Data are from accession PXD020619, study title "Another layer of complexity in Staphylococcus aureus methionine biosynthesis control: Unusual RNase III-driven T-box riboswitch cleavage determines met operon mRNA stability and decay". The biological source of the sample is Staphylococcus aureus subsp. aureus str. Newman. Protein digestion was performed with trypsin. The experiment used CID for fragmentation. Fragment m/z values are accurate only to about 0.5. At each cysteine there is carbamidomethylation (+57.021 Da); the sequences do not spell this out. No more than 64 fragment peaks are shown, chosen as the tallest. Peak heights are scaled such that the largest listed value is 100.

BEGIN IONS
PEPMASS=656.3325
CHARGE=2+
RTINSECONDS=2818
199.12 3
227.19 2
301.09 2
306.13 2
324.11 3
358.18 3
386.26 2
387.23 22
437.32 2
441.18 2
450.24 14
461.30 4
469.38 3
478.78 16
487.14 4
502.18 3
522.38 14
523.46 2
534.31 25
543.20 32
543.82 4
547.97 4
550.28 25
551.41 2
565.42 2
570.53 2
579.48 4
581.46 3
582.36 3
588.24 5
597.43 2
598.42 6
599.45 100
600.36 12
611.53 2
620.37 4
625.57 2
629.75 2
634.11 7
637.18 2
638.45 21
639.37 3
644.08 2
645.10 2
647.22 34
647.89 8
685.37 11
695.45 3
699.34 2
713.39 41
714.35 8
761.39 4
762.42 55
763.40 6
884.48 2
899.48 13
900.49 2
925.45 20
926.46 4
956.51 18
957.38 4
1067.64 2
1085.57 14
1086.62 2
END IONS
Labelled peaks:
387.23 y3 +TTR[Label:13C(6)15N(4)]
502.18 y4 +D
599.45 y5 +P
762.42 y6 +Y
899.48 y7 +H
450.24 y7 2+
956.51 y8 +G
478.78 y8 2+
1085.57 y9 +E
543.20 y9 2+
227.19 b2 +LL
550.28 b5 +EGH
713.39 b6 +Y
925.45 b8 +PD
581.46 y5-H2O
582.36 y5-NH3
1067.64 y9-H2O
534.31 y9-H2O 2+
695.45 b6-H2O
522.38 a5
685.37 a6
647.22 prec-H2O 2+
551.41 b5 isotope
600.36 y5 isotope
714.35 b6 isotope
763.40 y6 isotope
900.49 y7 isotope
926.46 b8 isotope
957.38 y8 isotope
1086.62 y9 isotope
Candidate peptides: {"LLEGHYPDTTR[Label:13C(6)15N(4)]": "confident"}
PTMs: a heavy SILAC label on R11; Elemental formula: C51[13C]6H88N12[15N]4O19; Error: +0.8 ppm; Observed mass: 1310.650 Da; Order not fixed by the main ion series: T9-R11